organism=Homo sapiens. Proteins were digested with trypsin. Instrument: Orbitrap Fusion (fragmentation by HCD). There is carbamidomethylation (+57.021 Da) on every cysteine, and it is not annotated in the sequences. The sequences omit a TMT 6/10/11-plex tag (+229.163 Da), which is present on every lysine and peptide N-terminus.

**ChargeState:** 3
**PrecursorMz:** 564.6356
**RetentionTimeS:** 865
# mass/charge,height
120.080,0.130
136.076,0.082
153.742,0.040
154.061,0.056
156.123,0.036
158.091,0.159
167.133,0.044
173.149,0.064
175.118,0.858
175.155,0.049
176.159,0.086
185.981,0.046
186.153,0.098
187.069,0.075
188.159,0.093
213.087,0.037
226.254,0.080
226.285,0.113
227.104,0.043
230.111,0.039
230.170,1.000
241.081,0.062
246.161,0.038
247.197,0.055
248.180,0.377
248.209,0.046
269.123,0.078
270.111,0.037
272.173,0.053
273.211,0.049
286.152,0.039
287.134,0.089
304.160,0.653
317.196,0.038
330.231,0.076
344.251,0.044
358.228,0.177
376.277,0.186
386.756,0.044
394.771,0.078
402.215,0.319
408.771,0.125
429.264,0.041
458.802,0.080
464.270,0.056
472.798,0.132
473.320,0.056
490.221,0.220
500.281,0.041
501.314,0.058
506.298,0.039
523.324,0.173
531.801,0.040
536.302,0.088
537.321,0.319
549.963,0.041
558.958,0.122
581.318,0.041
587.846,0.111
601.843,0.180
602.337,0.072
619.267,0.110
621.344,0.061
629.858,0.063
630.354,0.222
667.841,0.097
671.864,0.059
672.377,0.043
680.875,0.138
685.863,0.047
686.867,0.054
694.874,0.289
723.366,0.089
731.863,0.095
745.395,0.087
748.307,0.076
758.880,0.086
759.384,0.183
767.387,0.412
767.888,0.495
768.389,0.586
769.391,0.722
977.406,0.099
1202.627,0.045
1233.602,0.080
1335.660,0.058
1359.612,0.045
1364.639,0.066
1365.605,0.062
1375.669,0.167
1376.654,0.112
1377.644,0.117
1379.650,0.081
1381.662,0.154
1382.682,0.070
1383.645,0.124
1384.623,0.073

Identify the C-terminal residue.
Arginine (R)

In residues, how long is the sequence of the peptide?
It has 10 residues.

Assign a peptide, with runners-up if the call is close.
QKTQEEGEER (confidence 99%)

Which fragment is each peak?
230.170 (intact tag), 175.118 (y1), 304.160 (y2), 537.321 (b5 2+), 694.874 (b8 2+), 630.354 (b7 2+), 490.221 (y4), 759.384 (b9 2+), 601.843 (b6 2+), 358.228 (b1), 158.091 (y1-NH3), 472.798 (b4 2+), 408.771 (b3 2+), 558.958 (p-NH3 3+), 619.267 (y5), 977.406 (y8), 667.841 (y9 2+), 287.134 (y2-NH3), 330.231 (a1), 748.307 (y6), 621.344 (b7-H2O 2+), 685.863 (b8-H2O 2+), 286.152 (y2-H2O)

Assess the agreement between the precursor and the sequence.
A theoretical m/z of 564.6370 puts the error at -2.5 ppm.

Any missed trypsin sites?
Missed cleavage count: 1; located after K2.

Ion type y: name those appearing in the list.
y1, y2, y4, y5, y6, y8 and y9.

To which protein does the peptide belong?
Diablo IAP-binding mitochondrial protein (DIABLO, Q9NR28), residues 218 to 227.